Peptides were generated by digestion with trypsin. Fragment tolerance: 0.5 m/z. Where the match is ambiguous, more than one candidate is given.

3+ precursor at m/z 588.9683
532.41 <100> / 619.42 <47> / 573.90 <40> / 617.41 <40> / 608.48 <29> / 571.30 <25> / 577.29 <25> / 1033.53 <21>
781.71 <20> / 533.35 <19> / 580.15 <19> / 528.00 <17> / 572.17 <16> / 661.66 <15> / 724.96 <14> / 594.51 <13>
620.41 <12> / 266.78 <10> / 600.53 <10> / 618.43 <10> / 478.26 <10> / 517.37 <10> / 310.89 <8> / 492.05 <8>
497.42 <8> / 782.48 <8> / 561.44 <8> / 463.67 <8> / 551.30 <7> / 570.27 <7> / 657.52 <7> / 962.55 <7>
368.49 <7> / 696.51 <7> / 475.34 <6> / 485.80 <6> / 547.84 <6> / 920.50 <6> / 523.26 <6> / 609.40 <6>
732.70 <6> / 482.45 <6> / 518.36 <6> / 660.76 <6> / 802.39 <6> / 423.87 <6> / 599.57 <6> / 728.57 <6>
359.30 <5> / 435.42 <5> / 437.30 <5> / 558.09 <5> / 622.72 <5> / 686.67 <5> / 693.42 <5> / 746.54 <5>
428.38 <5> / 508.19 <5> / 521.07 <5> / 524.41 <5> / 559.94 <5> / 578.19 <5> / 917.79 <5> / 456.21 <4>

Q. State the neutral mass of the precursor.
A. In daltons, 1763.883, from (m/z − 1.00728) × 3.

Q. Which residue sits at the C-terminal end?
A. Arginine [R].

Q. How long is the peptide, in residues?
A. Residue count: 15.

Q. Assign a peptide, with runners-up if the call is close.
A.
1) ANLQTDEFNLSPFLR, very strong, 99%

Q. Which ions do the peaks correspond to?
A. y4++ at 266.78, y7++ at 423.87, y3 at 435.42, y8++ at 497.42, b9++ at 517.37, y4 at 532.41, y4 iso1 at 533.35, b10++ at 573.90, b11-H2O++ at 608.48, b11++ at 617.41, y5 at 619.42, y5 iso1 at 620.41, y12-H2O++ at 724.96, y6 at 732.70, b9 at 1033.53

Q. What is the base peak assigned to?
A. m/z 532.41 is labelled y4, which refers to the last 4 residues (PFLR), charge 1+.

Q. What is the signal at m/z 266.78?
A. Ion: y4++. m/z: 266.78. Corresponds to the last 4 residues (PFLR), charge 2+.

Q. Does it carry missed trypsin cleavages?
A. Missed cleavages: none.